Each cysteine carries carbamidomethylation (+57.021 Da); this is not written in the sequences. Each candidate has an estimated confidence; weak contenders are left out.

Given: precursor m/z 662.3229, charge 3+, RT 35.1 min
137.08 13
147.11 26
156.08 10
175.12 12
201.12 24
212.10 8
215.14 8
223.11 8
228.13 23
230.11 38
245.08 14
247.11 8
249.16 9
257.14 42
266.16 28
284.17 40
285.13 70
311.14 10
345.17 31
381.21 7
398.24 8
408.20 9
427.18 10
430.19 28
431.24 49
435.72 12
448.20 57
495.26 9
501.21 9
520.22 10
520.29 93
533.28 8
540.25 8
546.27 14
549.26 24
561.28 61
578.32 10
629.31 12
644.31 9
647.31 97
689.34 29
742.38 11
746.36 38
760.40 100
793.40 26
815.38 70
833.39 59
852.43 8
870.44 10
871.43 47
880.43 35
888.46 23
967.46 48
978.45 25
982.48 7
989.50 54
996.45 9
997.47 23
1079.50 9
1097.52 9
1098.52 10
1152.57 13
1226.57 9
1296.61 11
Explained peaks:
147.11,y_1 +K
284.17,y_2 +H
431.24,y_3 +F
546.27,y_4 +D
647.31,y_5 +T
760.40,y_6 +L
888.46,y_7 +Q
989.50,y_8 +T
495.26,y_8^2
1152.57,y_9 +Y
285.13,b_2 +HF
448.20,b_3 +Y
833.39,b_7
996.45,b_8 +Y
549.26,b_9^2 +T
266.16,y_2-H2O
629.31,y_5-H2O
742.38,y_6-H2O
870.44,y_7-H2O
871.43,y_7-NH3
435.72,y_7-H2O^2
430.19,b_3-H2O
815.38,b_7-H2O
408.20,b_7-H2O^2
978.45,b_8-H2O
1079.50,b_9-H2O
540.25,b_9-H2O^2
257.14,a_2
212.10,internal TQ-H2O
215.14,internal LT
228.13,internal VQ
230.11,internal TQ
311.14,internal FY
501.21,internal TDFH
Rank 1: HFYVQGTYTQLTDFHK
Assignment confidence: almost certain
PTMs: none; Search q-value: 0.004; Measured neutral mass: 1983.947 Da; Termini: one end was not made by the enzyme; Stretches of unproven order: H1-F2, V4-T7

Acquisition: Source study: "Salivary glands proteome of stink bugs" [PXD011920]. Experimental condition: material: salivary glands (mature females); extract: soluble protein, trypsin digest. For digestion, trypsin was used. Instrument | Q Exactive Plus.